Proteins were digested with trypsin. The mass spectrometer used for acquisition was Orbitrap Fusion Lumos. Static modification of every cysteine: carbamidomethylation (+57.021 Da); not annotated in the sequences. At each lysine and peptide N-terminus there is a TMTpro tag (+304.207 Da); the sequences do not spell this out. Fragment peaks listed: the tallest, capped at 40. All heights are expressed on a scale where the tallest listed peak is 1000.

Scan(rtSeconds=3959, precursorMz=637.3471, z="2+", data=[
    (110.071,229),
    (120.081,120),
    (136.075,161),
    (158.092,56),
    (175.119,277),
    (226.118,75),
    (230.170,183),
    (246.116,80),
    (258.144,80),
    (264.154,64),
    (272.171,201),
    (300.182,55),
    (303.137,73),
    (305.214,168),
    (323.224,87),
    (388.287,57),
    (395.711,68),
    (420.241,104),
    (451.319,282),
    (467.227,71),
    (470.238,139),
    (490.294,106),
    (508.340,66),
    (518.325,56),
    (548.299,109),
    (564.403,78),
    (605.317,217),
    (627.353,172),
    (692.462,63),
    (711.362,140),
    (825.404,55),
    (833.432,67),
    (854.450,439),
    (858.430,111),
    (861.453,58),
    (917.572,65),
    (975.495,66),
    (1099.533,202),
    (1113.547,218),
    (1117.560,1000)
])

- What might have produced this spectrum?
  DQYFLQR
Probability correct: 98%

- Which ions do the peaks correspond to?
  120.081 is immonium F; 136.075 is immonium Y; 158.092 is y1-NH3+; 175.119 is y1+; 305.214 is tag ion; 420.241 is b1+; 548.299 is b2+; 711.362 is b3+; 854.450 is y6+; 858.430 is b4+